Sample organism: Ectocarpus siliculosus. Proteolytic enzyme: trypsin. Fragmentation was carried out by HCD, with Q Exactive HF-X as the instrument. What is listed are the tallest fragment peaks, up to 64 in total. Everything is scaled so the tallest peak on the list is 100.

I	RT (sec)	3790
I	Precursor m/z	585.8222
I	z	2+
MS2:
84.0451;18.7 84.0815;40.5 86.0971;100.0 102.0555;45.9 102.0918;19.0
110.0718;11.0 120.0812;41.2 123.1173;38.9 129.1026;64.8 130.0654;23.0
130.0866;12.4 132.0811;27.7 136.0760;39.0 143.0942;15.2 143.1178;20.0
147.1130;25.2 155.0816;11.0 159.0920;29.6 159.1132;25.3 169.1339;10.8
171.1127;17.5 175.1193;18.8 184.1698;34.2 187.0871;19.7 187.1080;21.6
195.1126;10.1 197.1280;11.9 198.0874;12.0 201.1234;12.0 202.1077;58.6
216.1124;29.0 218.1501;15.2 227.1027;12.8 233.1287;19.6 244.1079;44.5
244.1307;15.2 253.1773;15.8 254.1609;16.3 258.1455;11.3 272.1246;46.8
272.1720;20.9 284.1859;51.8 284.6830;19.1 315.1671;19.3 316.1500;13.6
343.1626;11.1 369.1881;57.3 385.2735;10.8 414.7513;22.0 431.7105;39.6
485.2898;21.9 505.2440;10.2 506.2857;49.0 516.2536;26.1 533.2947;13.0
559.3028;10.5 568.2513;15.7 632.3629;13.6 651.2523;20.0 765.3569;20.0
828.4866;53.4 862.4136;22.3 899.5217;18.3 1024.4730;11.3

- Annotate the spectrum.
  147.1130  y1 +K
218.1501  y2 +A
533.2947  y5 +SLD
632.3629  y6 +V
828.4866  y8 +PV
899.5217  y9 +A
272.1246  b3 +N[Deamidated]GV
343.1626  b4 +A
129.1026  y1-H2O
130.0866  y1-NH3
201.1234  y2-NH3
315.1671  y3-H2O
316.1500  y3-NH3
244.1307  a3
84.0815  imm K-NH3
86.0971  imm L/I

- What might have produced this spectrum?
  N[Deamidated]GVAPVVSLDAK (prob. 98%)

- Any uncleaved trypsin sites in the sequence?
  Count: 0.